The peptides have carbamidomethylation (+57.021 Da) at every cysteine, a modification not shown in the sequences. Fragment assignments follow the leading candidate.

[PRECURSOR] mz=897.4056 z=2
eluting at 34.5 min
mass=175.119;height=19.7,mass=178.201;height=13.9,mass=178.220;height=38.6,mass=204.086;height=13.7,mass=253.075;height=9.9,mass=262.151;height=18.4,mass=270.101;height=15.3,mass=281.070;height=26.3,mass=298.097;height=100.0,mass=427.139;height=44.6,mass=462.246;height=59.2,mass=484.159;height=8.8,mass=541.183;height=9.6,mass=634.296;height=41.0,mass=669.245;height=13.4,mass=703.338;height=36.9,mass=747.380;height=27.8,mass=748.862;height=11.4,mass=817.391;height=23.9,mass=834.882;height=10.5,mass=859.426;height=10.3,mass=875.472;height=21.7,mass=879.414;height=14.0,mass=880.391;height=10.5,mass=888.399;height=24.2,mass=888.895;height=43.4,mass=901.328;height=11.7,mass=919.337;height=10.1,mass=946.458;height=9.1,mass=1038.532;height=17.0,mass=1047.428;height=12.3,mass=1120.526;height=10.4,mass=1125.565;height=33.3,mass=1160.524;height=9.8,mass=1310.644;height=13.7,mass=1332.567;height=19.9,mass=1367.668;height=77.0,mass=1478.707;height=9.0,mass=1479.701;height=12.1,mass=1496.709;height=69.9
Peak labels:
- 298.097: b2
- 1367.668: y12
- 1496.709: y13
- 462.246: y3
- 427.139: b3
- 888.895: parent-NH3^2
- 634.296: y5
- 1125.565: y9
- 747.380: y6
- 888.399: parent-H2O^2
- 817.391: y14^2
- 875.472: y7
- 1332.567: b12
- 175.119: y1
- 1038.532: y8
- 270.101: a2
- 1310.644: y11
- 669.245: b6
- 1047.428: b9
- 1479.701: y13-NH3
- 901.328: b8-H2O
- 748.862: y13^2
- 919.337: b8
- 1160.524: b10
- 541.183: b5
- 1478.707: y13-H2O
- 484.159: b4
Interpretation: CHEGGQSYKIGDTWR - 0.99
Modifications: only the fixed ones; Formula: C76H112N24O25S; Mass error: +0.9 ppm; Backbone bonds with an ion: 12 of 14; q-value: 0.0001; From protein: Fibronectin (FN1, G7N8U7); Protein positions: 141-155; Species: Macaca mulatta; Neutral mass: 1792.797 Da; Order not shown by the fragments: G11-D12, T13-W14

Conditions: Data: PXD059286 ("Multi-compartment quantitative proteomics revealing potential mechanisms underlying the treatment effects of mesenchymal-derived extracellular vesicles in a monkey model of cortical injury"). Sample species: Macaca mulatta. Sample details: material: depleted plasma; health: cortical injury of primary motor cortex; time: 14 days after injury (before second infusion). For digestion, trypsin was used. The peptide ions were fragmented by HCD; the mass spectrometer was Orbitrap Fusion Lumos.